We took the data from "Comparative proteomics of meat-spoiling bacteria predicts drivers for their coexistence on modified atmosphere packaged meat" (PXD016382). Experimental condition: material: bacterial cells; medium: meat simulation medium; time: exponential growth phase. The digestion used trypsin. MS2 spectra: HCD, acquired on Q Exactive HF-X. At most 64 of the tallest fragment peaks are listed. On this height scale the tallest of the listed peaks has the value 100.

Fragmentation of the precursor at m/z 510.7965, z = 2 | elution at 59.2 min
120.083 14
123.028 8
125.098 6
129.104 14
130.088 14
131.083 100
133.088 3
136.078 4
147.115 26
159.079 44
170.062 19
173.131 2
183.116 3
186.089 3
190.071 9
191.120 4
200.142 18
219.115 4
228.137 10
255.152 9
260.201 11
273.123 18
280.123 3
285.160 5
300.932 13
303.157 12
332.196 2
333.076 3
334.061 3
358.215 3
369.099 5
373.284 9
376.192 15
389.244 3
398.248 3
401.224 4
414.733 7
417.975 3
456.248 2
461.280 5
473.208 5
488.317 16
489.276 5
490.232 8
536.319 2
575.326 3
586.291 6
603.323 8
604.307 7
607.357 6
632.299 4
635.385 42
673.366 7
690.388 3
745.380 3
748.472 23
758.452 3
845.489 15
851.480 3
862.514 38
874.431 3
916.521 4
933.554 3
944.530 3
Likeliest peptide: SANLFDLIK
Match confidence: 0.99
PTMs: none | Mass error: +13.0 ppm | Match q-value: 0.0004 | Neutral mass: 1019.578 Da | Peptide ends: one end was not made by the enzyme | Residues whose order the peaks leave open: none
Explained peaks: immonium F 120.083, y1-H2O 129.104, y1-NH3 130.088, a2 131.083, y1 147.115, b2 159.079, int(AN) 186.089, int(NL-CO) 200.142, int(NL) 228.137, y2 260.201, b3 273.123, y3 373.284, int(LFD) 376.192, y4 488.317, int(LFDL) 489.276, y5 635.385, y6 748.472, y7-NH3 845.489, y7 862.514, y8-NH3 916.521, y8 933.554